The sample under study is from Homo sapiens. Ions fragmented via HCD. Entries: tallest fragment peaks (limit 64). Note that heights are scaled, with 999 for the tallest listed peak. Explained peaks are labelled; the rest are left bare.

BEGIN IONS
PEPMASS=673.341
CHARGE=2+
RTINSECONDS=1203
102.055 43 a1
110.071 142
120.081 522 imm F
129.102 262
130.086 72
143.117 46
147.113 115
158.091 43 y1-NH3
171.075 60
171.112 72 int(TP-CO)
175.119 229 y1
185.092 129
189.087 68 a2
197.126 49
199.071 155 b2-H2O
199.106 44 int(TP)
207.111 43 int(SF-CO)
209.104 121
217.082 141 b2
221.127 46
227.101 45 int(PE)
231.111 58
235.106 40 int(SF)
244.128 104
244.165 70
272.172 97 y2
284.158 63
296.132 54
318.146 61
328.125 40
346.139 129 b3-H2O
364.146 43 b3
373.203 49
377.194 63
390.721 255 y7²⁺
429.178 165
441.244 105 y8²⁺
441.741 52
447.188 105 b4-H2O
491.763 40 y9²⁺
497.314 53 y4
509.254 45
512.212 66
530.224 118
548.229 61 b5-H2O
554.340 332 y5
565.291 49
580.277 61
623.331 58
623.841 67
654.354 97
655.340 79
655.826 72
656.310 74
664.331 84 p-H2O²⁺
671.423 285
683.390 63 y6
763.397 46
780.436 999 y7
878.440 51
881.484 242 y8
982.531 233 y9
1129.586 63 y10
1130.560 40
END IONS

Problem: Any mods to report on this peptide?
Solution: No, nothing to report.

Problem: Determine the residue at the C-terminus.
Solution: It is arginine (R).

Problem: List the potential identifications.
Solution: ESFTTPEGPKPR, secure

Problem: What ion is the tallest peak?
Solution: m/z 780.436 is identified as y7, representing the last 7 residues (PEGPKPR), charge 1+.

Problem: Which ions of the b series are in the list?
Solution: b2 and b3.

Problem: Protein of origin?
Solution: Histone RNA hairpin-binding protein (SLBP, Q14493), residues 58 to 69.

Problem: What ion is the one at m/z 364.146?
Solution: The peak at m/z 364.146 belongs to b3, i.e. the first 3 residues (ESF), charge 1+.